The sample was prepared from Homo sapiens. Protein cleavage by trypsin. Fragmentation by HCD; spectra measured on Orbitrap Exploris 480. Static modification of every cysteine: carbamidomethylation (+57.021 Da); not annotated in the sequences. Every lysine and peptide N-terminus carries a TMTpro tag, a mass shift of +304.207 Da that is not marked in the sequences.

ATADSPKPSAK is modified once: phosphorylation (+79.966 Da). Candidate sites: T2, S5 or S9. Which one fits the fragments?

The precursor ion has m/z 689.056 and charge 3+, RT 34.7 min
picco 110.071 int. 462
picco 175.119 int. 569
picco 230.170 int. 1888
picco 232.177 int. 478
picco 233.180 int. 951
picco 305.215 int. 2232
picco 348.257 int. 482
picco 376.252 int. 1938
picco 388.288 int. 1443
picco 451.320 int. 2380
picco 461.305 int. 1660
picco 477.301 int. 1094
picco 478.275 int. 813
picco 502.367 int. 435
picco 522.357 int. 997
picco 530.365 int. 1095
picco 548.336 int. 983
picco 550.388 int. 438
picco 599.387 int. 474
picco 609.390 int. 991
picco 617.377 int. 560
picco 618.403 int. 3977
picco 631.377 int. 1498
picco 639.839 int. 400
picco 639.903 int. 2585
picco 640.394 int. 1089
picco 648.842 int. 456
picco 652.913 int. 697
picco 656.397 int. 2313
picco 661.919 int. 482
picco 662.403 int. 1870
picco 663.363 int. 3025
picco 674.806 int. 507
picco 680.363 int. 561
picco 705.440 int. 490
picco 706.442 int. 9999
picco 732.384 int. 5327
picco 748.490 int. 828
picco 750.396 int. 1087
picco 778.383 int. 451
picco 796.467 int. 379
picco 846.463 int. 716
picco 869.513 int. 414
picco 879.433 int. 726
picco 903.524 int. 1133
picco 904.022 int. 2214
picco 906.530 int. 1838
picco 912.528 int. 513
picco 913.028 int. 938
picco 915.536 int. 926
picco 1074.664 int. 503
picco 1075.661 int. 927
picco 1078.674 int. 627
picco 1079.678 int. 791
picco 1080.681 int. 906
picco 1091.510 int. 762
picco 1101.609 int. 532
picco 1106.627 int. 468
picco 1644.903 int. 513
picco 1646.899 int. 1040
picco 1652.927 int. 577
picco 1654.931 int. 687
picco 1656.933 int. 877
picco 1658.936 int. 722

A modification at S5 accounts for b2 at 477.301, b3 at 548.336 and b4 at 663.363, whereas one at T2 does not. A modification at S5 accounts for y6++ at 618.403, b7++ at 680.363 and y4 at 706.442, whereas one at S9 does not. S5 carries the modification: ATADS(+79.97)PKPSAK.

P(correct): 99%
Matched peaks:
| m/z | ion |
|---|---|
| 451.320 | y1 |
| 522.357 | y2 |
| 609.390 | y3 |
| 706.442 | y4 |
| 618.403 | y6++ |
| 376.252 | b1 |
| 477.301 | b2 |
| 548.336 | b3 |
| 663.363 | b4 |
| 680.363 | b7++ |
| 652.913 | y7-H3PO4++ |
| 796.467 | y10-H3PO4++ |
| 732.384 | b5-H3PO4 |
| 631.377 | b7-H3PO4++ |
| 348.257 | a1 |
| 656.397 | parent-H3PO4+++ |
| 502.367 | internal PK-CO |
| 530.365 | internal PK |
| 305.215 | whole tag |